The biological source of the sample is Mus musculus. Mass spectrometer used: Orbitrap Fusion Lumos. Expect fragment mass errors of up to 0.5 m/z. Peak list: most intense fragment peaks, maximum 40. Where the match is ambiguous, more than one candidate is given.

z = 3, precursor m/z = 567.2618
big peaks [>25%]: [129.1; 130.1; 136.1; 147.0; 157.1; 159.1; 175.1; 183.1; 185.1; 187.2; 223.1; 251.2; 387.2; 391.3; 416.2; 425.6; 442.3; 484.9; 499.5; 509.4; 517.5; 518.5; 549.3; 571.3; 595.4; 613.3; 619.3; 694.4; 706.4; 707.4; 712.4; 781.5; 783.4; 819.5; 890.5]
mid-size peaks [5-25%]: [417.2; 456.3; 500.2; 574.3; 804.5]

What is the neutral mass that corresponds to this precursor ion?
Applying (m/z − 1.00728) × 3 yields 1698.764 Da.

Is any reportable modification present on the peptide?
Yes, as follows: phosphorylation on S12.

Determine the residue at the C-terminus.
Arginine (R)

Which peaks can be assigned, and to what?
175.1 = y1, 157.1 = y1-H2O, 613.3 = b6, 387.2 = y3, 619.3 = y5-H3PO4, 251.2 = b2, 136.1 = immonium Y, 712.4 = b7, 223.1 = a2, 783.4 = b8, 890.5 = y8-H3PO4, 694.4 = b7-H2O, 574.3 = b11++, 804.5 = y6, 456.3 = y4-H3PO4

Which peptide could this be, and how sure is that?
HLSSSTVAISYS(+79.97)PDR
Probability: 98%
Runners-up: none